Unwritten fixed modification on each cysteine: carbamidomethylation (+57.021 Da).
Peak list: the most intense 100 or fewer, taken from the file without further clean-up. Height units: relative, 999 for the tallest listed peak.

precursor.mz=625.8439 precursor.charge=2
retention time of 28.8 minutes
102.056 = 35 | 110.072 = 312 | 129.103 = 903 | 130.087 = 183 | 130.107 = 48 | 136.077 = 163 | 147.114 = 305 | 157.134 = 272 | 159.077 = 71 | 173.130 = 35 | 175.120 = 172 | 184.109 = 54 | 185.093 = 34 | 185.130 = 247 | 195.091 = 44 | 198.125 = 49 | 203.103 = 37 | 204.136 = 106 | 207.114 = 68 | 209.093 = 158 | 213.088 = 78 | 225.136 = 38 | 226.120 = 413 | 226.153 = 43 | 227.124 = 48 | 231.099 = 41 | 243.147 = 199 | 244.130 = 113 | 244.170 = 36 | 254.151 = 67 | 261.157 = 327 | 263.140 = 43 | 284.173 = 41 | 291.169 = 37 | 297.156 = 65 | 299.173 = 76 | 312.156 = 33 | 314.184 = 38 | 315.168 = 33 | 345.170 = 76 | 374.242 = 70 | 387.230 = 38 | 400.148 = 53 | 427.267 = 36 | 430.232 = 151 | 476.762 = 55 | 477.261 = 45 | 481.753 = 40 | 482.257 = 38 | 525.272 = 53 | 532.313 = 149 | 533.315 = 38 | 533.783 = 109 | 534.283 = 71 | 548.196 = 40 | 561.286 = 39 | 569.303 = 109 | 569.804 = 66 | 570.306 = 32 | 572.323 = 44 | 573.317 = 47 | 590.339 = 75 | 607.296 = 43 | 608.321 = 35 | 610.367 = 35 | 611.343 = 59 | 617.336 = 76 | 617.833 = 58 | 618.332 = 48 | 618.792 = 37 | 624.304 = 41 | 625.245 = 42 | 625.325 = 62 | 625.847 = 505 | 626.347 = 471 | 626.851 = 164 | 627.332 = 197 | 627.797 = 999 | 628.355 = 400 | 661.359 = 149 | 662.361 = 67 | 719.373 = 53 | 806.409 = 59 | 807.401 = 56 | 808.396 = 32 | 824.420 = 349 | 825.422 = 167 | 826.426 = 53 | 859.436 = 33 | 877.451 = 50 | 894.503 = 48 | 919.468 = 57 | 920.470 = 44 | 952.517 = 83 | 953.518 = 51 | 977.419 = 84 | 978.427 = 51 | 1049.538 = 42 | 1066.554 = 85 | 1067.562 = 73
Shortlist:
1) LANKYEGTLNK - 99%
Elemental formula: C55H91N15O18
Precursor mass error: +5.3 ppm
Species: Candida albicans
Observed mass: 1249.673 Da
Order taken from the database: G7-T8
Annotated peaks:
imm. E 102.06
y1-H2O 129.10
y1-NH3 130.09
y1-H2O iso1 130.11
imm. Y 136.08
y1 147.11
a2 157.13
b2 185.13
y2-H2O 243.15
y2-NH3 244.13
y2 261.16
b3 299.17
internal ANK 314.18
y3 374.24
b4 427.27
y8^2+ 476.76
y8^2+ iso1 477.26
y9-NH3^2+ 525.27
y5 532.31
y5 iso1 533.32
y9^2+ 533.78
y9^2+ iso1 534.28
y10^2+ 569.30
y10^2+ iso1 569.80
y10^2+ iso2 570.31
b5-H2O 572.32
b5 590.34
prec-NH3^2+ 617.34
prec-NH3^2+ iso1 617.83
prec-NH3^2+ iso2 618.33
prec^2+ 625.85
prec^2+ iso1 626.35
prec^2+ iso2 626.85
y6 661.36
y6 iso1 662.36
b6 719.37
y7-H2O 806.41
y7-NH3 807.40
y7 824.42
y7 iso1 825.42
y7 iso2 826.43
b8-H2O 859.44
b8 877.45
y8 952.52
y8 iso1 953.52
y9-NH3 1049.54
y9 1066.55
y9 iso1 1067.56

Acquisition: organism=Candida albicans. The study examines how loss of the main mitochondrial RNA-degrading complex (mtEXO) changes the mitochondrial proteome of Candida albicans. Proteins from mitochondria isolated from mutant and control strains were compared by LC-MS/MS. The sample: material: isolated mitochondria; extract: FASP trypsin digest. Digestion protease: trypsin. Setup: LTQ Orbitrap Elite, HCD.